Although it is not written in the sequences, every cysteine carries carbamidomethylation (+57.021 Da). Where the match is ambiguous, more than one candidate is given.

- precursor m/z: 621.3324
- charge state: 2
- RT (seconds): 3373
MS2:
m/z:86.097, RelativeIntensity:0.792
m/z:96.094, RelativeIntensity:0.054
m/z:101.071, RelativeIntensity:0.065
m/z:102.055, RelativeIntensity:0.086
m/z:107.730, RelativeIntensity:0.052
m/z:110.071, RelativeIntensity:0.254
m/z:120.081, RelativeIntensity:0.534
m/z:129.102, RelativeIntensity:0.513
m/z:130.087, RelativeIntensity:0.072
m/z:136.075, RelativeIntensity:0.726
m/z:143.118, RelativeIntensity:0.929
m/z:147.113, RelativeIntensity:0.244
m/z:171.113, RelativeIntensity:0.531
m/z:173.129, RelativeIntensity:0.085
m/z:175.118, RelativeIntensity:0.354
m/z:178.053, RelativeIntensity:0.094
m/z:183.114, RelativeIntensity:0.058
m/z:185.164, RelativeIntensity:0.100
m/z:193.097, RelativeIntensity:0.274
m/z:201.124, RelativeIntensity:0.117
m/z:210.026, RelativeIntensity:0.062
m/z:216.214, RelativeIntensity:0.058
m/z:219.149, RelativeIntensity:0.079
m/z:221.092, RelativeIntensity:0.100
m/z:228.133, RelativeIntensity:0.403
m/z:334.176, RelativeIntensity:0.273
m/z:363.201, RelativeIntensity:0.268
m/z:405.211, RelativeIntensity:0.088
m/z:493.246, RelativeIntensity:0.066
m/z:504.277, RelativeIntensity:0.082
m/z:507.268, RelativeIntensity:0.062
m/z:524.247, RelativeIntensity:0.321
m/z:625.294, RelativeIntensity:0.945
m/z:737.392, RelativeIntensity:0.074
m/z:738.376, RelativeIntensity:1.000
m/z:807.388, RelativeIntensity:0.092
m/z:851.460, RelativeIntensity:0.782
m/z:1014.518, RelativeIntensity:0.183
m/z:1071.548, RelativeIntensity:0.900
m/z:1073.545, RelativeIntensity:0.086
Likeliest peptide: AVGYLITGYQ(+0.98)R
Confidence: probable, 95%
Runners-up: none in contention
Molecular formula: C57H88N14O17
Mass error: +4.1 ppm
Cleavages seen: 7 of 10
Protein match: Pregnancy zone protein (PZP, P20742)
Neutral mass: 1240.650 Da
Residues the ladder does not order: A1-V2, G8-Q10
Assignments: 175.118 [y1] | 524.247 [y4] | 625.294 [y5] | 738.376 [y6] | 851.460 [y7] | 1014.518 [y8] | 1071.548 [y9] | 171.113 [b2] | 228.133 [b3] | 504.277 [b5] | 143.118 [a2] | 193.097 [internal-GY-CO] | 221.092 [internal-GY] | 334.176 [internal-GYL] | 86.097 [L/I immonium] | 136.075 [Y immonium]

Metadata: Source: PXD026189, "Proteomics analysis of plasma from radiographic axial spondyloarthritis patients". Biological source: Homo sapiens. Plasma depleted of six abundant proteins (Hu6 affinity cartridge), short SDS-PAGE migration, single band excised, trypsin digestion, label-free LC-MS/MS on Q Exactive HF. Digestion protease: trypsin. Mass spectrometer used: Q Exactive HF.